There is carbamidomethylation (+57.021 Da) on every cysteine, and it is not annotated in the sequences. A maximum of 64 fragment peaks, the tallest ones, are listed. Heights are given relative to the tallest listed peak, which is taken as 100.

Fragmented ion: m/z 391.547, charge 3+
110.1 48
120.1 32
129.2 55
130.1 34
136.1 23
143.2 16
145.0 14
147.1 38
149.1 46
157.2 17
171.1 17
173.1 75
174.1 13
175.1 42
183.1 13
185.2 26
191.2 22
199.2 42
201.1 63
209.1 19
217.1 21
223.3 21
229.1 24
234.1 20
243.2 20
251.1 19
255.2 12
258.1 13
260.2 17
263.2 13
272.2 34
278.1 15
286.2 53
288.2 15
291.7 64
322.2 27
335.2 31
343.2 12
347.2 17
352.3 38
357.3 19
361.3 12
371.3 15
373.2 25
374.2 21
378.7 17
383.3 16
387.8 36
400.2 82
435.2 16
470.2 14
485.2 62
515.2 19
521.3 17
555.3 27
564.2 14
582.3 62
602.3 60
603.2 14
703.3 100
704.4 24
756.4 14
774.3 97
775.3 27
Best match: LGDIATSDKPR
Assignment confidence: 99%
Calculated monoisotopic mass: 1171.6197 Da
Cleavages seen: 8 of 10
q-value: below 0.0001
Annotation:
110.1 48 ?
120.1 32 ?
129.2 55 ?
130.1 34 ?
136.1 23 ?
143.2 16 a(2)
145.0 14 ?
147.1 38 ?
149.1 46 ?
157.2 17 ?
171.1 17 b(2)
173.1 75 ?
174.1 13 ?
175.1 42 y(1)
183.1 13 ?
185.2 26 ?
191.2 22 ?
199.2 42 ?
201.1 63 ?
209.1 19 ?
217.1 21 ?
223.3 21 ?
229.1 24 ?
234.1 20 ?
243.2 20 ?
251.1 19 ?
255.2 12 ?
258.1 13 a(3) or y(4)++
260.2 17 ?
263.2 13 ?
272.2 34 y(2)
278.1 15 ?
286.2 53 b(6)++ or b(3)
288.2 15 ?
291.7 64 ?
322.2 27 ?
335.2 31 y(9)+++
343.2 12 ?
347.2 17 ?
352.3 38 y(6)++
357.3 19 ?
361.3 12 ?
371.3 15 ?
373.2 25 ?
374.2 21 ?
378.7 17 ?
383.3 16 y(3)-NH3
387.8 36 ?
400.2 82 y(3)
435.2 16 ?
470.2 14 b(5)
485.2 62 ?
515.2 19 y(4)
521.3 17 ?
555.3 27 ?
564.2 14 ?
582.3 62 ?
602.3 60 y(5)
603.2 14 y(5) 13C
703.3 100 y(6)
704.4 24 y(6) 13C
756.4 14 ?
774.3 97 y(7)
775.3 27 y(7) 13C

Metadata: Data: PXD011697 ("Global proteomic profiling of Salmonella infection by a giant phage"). Material from Salmonella phage SPN3US was analysed. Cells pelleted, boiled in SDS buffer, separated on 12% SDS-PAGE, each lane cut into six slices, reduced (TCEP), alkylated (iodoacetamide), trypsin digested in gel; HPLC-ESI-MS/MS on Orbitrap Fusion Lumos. Sample details: material: cells; medium: M9CA medium with glucose. Protein digestion was performed with trypsin. Source instrument: Orbitrap Fusion Lumos. MS2 resolution: low (0.5 m/z tolerance).